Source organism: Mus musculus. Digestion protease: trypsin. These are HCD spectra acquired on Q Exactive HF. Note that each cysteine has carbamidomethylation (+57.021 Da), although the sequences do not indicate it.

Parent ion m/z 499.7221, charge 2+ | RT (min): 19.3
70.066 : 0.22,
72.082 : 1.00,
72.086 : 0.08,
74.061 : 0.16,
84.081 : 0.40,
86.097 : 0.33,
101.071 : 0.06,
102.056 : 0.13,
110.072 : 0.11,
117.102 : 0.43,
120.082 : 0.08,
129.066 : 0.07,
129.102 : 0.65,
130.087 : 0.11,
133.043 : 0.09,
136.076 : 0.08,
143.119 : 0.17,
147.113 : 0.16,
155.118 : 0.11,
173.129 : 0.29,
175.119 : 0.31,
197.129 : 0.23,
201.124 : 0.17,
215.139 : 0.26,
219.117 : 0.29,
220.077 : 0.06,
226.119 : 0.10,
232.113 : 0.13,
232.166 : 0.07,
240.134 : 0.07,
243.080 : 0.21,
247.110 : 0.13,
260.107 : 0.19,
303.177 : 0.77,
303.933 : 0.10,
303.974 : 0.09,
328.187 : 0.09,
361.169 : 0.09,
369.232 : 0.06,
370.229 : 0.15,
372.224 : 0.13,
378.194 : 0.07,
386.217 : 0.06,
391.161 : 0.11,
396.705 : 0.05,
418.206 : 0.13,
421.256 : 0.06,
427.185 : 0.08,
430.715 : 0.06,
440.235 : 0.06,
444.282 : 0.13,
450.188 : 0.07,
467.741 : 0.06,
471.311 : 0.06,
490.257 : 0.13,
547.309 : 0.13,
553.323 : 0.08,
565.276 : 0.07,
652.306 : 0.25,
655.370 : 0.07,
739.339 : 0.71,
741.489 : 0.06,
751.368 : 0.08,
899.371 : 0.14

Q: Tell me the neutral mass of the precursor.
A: It is 997.430 Da, since (m/z − 1.00728) × 2 gives that value.

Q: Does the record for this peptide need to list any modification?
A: None to report.

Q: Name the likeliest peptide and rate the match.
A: VCSSFDQR, 99%

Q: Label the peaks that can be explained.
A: V immonium = 72.082, Q immonium = 101.071, F immonium = 120.082, C(cam) immonium = 133.043, y1 = 175.119, a2 = 232.113, b2 = 260.107, y2 = 303.177, y6-H2O(2+) = 361.169, internal FDQ = 391.161, y3 = 418.206, y7(2+) = 450.188, y4 = 565.276, y5 = 652.306, y6 = 739.339, y7 = 899.371

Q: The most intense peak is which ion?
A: m/z 72.082 is due to V immonium, that is, the immonium ion of valine.

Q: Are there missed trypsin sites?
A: Zero missed sites.